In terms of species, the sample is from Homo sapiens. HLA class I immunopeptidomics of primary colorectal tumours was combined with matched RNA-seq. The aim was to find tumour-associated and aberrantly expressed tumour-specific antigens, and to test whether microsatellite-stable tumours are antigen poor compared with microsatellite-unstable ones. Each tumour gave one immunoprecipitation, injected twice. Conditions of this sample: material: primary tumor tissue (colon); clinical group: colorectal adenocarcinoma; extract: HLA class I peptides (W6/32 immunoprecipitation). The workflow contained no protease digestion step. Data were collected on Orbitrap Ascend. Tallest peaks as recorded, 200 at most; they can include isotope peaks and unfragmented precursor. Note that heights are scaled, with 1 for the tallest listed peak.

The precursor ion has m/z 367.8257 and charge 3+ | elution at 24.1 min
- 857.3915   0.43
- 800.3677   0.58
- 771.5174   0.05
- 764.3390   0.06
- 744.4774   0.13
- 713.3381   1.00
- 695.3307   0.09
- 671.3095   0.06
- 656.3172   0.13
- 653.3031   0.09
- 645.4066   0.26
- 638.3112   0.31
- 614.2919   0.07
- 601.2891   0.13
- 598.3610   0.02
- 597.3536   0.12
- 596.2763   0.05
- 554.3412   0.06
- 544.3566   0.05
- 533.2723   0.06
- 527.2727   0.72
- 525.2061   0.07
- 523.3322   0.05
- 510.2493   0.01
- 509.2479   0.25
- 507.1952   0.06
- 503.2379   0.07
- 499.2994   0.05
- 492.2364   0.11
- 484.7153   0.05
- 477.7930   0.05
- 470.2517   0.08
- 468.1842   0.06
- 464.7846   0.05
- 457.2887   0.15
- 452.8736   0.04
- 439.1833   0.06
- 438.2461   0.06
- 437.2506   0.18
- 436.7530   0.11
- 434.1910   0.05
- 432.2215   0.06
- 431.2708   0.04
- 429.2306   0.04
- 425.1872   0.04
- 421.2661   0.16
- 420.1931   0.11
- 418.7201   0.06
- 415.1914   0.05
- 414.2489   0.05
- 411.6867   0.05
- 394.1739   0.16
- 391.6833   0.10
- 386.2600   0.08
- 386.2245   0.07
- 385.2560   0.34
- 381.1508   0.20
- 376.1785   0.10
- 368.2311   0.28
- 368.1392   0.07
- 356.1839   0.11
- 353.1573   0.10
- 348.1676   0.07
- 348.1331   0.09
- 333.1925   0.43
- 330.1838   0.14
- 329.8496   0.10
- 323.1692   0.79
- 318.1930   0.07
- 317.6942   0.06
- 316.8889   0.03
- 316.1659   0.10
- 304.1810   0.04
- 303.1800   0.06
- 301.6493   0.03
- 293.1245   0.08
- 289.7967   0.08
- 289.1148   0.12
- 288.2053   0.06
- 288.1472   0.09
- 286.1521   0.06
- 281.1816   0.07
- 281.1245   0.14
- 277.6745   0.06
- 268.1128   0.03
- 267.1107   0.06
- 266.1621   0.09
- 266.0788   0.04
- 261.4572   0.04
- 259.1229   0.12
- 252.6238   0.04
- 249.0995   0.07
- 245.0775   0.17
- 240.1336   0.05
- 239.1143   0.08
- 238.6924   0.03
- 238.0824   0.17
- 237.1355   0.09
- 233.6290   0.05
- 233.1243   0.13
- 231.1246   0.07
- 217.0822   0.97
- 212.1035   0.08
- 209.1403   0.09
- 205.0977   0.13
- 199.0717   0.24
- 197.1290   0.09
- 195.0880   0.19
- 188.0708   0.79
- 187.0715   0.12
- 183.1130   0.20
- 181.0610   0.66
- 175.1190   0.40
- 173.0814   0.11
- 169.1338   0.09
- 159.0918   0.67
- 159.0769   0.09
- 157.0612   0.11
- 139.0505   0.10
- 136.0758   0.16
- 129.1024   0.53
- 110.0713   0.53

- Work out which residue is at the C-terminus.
  Tryptophan (W).

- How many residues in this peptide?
  Residue count: 10.

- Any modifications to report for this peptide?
  The answer is no.

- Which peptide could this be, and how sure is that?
  1) DEGSGEGHKW	99%

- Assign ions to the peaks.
  205.10: y1+ +W | 333.19: y2+ +K | 470.25: y3+ +H | 527.27: y4+ +G | 656.32: y5+ +E | 713.34: y6+ +G | 800.37: y7+ +S | 857.39: y8+ +G | 245.08: b2+ +DE | 316.17: y2-NH3+ | 638.31: y5-H2O+ | 695.33: y6-H2O+ | 348.17: y6-H2O++ | 391.68: y7-H2O++ | 420.19: y8-H2O++ | 484.72: y9-H2O++ | 217.08: a2+ | 381.15: int(GEGH) | 110.07: imm H | 159.09: imm W

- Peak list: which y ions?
  y1, y2, y3, y4, y5, y6, y7 and y8.